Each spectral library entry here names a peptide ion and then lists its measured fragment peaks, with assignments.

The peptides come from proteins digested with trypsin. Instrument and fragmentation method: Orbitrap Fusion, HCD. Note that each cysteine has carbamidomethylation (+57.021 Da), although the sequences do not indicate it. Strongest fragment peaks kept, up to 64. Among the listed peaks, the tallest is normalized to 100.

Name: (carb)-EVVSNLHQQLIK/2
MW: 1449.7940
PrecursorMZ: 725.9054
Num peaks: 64
120.081 16
129.102 29 y1-H2O
130.086 13 y1-NH3
136.076 49
145.060 8 a1
147.113 39 y1
169.133 43
173.056 44 b1
173.128 8
173.390 16
175.119 17
180.102 16
185.165 8
197.128 22
199.181 13
201.124 8
223.108 15
229.117 7
233.132 100
235.145 9
244.129 12 a2
251.103 10
260.196 14 y2
261.127 17
263.139 7
272.124 66 b2
289.162 10
333.155 10
344.195 7
370.205 8 int QQL
371.192 17 b3
462.190 7
464.249 9
501.339 10 y4
514.312 11
540.811 14 y9^2+
575.221 13
582.306 7
590.345 22 y10^2+
595.806 16
596.306 23 b10^2+
631.365 7 y11-NH3^2+
640.380 11
691.324 11
704.395 11
717.893 9
766.457 19 y6
786.824 9
802.455 10
821.431 8
824.618 7
836.358 8
847.412 19
902.425 7
994.487 41
994.598 10
1019.462 7
1027.607 12
1078.528 8 b9
1080.622 32 y9
1093.543 9
1162.652 8 y10-NH3
1179.681 16 y10
1190.603 52
Probability correct: 0.90

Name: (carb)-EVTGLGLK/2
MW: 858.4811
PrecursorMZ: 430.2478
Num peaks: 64
120.081 20
129.102 18 y1-H2O
130.086 14 y1-NH3
136.076 6
143.118 9 int GL-CO
145.061 41 a1
147.113 24 y1
157.134 3
159.076 3 int TG
171.112 4 int GL
173.056 100 b1
173.128 8 int VT-CO
173.390 4
175.119 9
183.113 23 int VT-H2O
185.128 2
201.123 20 int VT
209.092 7
211.107 3
226.119 4
227.103 8
228.134 9 int GLG
229.118 3
233.165 3
240.134 3 int VTG-H2O
242.186 2 y2-H2O
244.129 2 a2
258.145 3 int VTG
260.197 11 y2
272.124 9 b2
272.160 3 int TGL
284.160 2
294.144 3
294.690 5 y6^2+
311.171 5
312.155 4
313.223 4
317.218 42 y3
329.181 13 int TGLG
340.221 3
344.975 3
351.166 5
360.029 4
369.176 3
388.737 5
391.235 2
397.244 2
400.255 3
412.183 2 b4-H2O
414.271 10
417.176 2
424.255 4
428.250 4
442.266 10
487.323 50 y5
488.260 3
513.340 4
541.333 3
570.361 4 y6-H2O
588.371 86 y6
598.357 3
669.429 5 y7-H2O
687.439 51 y7
745.444 4
Probability correct: 0.90